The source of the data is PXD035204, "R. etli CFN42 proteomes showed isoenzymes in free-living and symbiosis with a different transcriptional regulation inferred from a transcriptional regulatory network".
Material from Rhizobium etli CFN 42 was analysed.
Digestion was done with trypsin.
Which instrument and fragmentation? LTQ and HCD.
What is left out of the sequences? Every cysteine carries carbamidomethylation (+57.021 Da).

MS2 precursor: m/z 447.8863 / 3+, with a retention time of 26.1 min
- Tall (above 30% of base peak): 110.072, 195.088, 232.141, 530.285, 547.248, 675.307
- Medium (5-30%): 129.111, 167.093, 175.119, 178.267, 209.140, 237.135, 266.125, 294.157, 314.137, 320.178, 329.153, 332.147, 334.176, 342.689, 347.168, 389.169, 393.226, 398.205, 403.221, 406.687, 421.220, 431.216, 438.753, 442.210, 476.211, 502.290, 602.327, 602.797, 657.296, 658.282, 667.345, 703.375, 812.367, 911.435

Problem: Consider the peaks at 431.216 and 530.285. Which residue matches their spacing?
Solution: Taking the difference yields 99.069, in agreement with valine (V), residue mass 99.068.

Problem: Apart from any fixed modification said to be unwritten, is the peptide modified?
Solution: Yes, list deamidation on N10.

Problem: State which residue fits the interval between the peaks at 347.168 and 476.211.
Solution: Gap: 129.043 | Match: glutamate (E) | Residue mass: 129.043

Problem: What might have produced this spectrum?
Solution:
  HGHVVHQAEN[Deamidated]GR - secure

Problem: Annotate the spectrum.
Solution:
m/z 175.12: y1
m/z 232.14: y2
m/z 347.17: y3
m/z 476.21: y4
m/z 547.25: y5
m/z 675.31: y6
m/z 812.37: y7
m/z 406.69: y7++
m/z 911.44: y8
m/z 602.80: y11++
m/z 195.09: b2
m/z 332.15: b3
m/z 431.22: b4
m/z 530.29: b5
m/z 667.35: b6
m/z 334.18: b6++
m/z 398.21: b7++
m/z 657.30: y6-H2O
m/z 658.28: y6-NH3
m/z 329.15: y6-H2O++
m/z 314.14: b3-H2O
m/z 167.09: a2
m/z 403.22: a4
m/z 502.29: a5
m/z 442.21: parent-NH3+++
m/z 209.14: internal HV-CO
m/z 237.14: internal HV
m/z 266.13: internal HQ
m/z 294.16: internal GHV
m/z 393.23: internal GHVV
m/z 110.07: immonium H